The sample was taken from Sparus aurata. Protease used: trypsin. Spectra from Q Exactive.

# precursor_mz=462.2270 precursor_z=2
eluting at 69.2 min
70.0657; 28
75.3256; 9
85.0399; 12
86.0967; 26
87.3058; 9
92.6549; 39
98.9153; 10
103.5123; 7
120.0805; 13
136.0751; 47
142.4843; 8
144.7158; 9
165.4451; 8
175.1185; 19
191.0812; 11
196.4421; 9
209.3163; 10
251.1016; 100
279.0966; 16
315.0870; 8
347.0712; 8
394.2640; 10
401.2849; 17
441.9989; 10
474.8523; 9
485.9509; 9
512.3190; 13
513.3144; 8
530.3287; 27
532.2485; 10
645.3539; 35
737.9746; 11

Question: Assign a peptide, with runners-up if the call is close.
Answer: DYDELLR
Assignment confidence: confident
Close rivals: nothing close

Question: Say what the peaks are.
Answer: 86.0967 is imm L/I, 136.0751 is imm Y, 175.1185 is y(1)+, 251.1016 is a(2)+, 279.0966 is b(2)+, 401.2849 is y(3)+, 512.3190 is y(4)-H2O+, 530.3287 is y(4)+, 645.3539 is y(5)+

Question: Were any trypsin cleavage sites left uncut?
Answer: Missed cleavages: none.

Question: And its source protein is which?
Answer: Amine oxidase (LOC115589981, A0A671U7Z9), residues 56 to 62.

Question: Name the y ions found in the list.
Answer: y1, y3, y4 and y5.